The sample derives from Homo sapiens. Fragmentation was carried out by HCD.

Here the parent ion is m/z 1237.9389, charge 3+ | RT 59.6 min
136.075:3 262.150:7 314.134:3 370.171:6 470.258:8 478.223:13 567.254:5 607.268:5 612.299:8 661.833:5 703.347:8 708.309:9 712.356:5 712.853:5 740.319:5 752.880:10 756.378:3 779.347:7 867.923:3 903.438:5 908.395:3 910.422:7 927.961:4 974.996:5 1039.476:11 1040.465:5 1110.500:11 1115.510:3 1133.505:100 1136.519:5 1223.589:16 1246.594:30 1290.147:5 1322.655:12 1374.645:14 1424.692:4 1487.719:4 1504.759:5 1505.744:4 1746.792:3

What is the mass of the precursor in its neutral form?
It is 3710.795 Da, since (m/z − 1.00728) × 3 gives that value.

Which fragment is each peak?
mz,ion
262.150,y2 +SR
478.223,y4 +SE
607.268,y5 +E
708.309,y6 +T
779.347,y7 +A
908.395,y8 +E
1133.505,y10 +PQ
567.254,y10^2
1246.594,y11 +L
1374.645,y12 +Q
1487.719,y13 +L
370.171,b4
740.319,b8
910.422,b10 +GL
1039.476,b11 +E
1110.500,b12 +A
1223.589,b13 +I
1322.655,b14 +V
1504.759,b16-H2O
1505.744,b16-NH3

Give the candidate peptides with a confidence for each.
PASNPASDGLEAIVTVTETLEELQLPQEATESESR
Match confidence: near certain, 99%

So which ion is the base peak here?
For m/z 1133.505, the assignment is y10: the last 10 residues (PQEATESESR), charge 1+.